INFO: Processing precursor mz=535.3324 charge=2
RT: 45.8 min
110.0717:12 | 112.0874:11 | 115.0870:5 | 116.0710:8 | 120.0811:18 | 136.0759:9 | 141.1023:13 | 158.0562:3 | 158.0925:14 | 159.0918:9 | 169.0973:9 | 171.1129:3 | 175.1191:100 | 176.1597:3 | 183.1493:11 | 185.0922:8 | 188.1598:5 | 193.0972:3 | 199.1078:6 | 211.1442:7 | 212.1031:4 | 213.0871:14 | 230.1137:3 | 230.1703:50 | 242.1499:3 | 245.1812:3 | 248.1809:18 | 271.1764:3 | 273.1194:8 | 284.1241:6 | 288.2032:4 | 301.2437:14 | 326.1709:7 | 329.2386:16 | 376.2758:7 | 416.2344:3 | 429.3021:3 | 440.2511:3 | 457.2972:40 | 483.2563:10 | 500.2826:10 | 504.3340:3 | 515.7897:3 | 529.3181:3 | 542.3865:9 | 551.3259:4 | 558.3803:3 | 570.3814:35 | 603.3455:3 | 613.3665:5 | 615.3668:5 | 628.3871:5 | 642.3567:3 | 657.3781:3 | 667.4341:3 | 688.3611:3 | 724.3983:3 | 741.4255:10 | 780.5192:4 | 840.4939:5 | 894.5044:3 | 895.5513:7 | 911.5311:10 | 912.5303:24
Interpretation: [+229.1629]-VQLPIDR
Chance of being right: 0.99
Mods: a TMT 6/10/11-plex tag on the N-terminus
Elemental formula: C45[13C]4H85N12[15N]O13
Monoisotopic mass: 1068.6494 Da
Error: +0.8 ppm
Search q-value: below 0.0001
Precursor neutral mass: 1068.650 Da
Annotation: 175.1191 [y1], 500.2826 [y4], 613.3665 [y5], 741.4255 [y6], 329.2386 [b1], 457.2972 [b2], 570.3814 [b3], 667.4341 [b4], 780.5192 [b5], 895.5513 [b6], 158.0925 [y1-NH3], 273.1194 [y2-NH3], 483.2563 [y4-NH3], 724.3983 [y6-NH3], 301.2437 [a1], 429.3021 [a2], 542.3865 [a3], 183.1493 [int. LP-CO], 211.1442 [int. LP], 242.1499 [int. QL], 326.1709 [int. PID], 112.0874 [Imm-R-NH3], 230.1703 [intact tag]

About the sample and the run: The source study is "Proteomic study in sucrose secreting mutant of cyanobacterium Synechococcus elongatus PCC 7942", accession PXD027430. The sample originates from Synechococcus elongatus PCC 7942 = FACHB-805. Sample conditions: strain: PCC 7942. Peptides were produced with trypsin as the protease. Data were collected on Q Exactive HF.